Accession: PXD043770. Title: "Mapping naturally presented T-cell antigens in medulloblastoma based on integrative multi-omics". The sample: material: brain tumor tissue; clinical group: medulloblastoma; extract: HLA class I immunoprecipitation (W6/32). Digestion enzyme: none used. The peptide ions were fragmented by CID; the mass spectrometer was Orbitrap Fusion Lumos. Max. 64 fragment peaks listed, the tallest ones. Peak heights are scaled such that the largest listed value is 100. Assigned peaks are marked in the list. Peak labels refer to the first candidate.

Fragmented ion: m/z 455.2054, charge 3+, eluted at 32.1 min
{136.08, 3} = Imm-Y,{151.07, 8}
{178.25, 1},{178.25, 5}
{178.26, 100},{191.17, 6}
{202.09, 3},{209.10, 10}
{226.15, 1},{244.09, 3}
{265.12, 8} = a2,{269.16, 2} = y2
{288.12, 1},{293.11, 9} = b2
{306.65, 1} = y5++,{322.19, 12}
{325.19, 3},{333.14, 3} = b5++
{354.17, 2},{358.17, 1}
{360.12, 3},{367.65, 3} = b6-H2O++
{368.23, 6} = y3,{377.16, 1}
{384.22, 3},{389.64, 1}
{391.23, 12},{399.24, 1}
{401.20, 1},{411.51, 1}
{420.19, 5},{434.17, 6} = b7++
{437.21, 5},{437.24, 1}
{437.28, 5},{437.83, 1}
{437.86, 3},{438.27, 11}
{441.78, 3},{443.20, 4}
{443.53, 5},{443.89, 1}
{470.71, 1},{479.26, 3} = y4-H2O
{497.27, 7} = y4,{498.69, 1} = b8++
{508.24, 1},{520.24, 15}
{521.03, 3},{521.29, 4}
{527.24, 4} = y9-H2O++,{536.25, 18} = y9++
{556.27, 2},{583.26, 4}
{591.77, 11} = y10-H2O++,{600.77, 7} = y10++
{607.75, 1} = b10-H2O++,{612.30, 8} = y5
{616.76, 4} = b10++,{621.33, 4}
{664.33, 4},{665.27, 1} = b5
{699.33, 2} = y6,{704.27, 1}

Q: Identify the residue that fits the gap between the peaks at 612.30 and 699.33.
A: The observed gap, 87.03, agrees with the residue mass of serine (S), 87.03.

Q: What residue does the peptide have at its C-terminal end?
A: L/I, that is, leucine or isoleucine.

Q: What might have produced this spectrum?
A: YEKEDSDEVHL [99%]

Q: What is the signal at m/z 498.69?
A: The annotation at m/z 498.69 is b8++, which stands for the first 8 residues (YEKEDSDE), charge 2+.

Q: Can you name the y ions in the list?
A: y2, y3, y4, y5, y6, y9 and y10.

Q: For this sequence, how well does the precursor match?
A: A theoretical m/z of 455.2053 puts the error at +0.3 ppm.